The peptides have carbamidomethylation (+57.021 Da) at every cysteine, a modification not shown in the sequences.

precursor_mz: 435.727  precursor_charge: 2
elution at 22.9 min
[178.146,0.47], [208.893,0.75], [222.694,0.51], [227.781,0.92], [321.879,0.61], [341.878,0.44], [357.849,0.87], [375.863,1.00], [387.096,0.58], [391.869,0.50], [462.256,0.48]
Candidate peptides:
* DHRLSDK 0.60
Fragment matches:
mz,ion
462.256,y4

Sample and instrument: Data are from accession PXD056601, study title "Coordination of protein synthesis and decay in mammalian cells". Taxon: Mus musculus. Enzyme used for proteolysis: trypsin. MS2 spectra: HCD, acquired on Orbitrap Exploris 480.